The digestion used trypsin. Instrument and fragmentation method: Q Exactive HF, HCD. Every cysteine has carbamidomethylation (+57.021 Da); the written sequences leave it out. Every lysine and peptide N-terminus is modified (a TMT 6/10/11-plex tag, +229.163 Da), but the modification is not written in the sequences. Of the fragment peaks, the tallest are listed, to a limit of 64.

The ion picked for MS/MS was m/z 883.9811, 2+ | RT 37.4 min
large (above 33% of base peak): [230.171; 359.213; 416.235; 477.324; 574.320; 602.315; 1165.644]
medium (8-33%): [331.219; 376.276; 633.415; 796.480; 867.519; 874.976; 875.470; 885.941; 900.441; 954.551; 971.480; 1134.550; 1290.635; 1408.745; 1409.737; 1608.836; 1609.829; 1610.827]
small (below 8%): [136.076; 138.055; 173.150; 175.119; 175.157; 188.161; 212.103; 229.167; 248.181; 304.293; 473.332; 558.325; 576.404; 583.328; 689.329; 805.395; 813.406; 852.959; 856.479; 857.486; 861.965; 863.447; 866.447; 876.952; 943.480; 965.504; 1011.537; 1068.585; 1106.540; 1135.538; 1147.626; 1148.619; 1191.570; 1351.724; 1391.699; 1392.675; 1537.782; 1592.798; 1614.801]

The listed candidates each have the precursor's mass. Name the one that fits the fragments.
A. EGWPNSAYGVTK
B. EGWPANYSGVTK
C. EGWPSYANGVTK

Candidate A: EGWPNSAYGVTK. b and y ions that find a matching peak: 20 for A, 15 for B and 15 for C.

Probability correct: 99%
Peak labels: y1 = 376.276 | y2 = 477.324 | y4 = 633.415 | y5 = 796.480 | y6 = 867.519 | y7 = 954.551 | y8 = 1068.585 | y9 = 1165.644 | y9^2 = 583.328 | y10 = 1351.724 | y11 = 1408.745 | b1 = 359.213 | b2 = 416.235 | b3 = 602.315 | b5 = 813.406 | b6 = 900.441 | b7 = 971.480 | b8 = 1134.550 | b9 = 1191.570 | b10 = 1290.635 | y9-H2O = 1147.626 | y9-NH3 = 1148.619 | a1 = 331.219 | a3 = 574.320 | a7 = 943.480 | p-H2O^2 = 874.976 | p-NH3^2 = 875.470 | int. PN = 212.103 | imm. Y = 136.076 | intact tag = 230.171 | y11 13C = 1409.737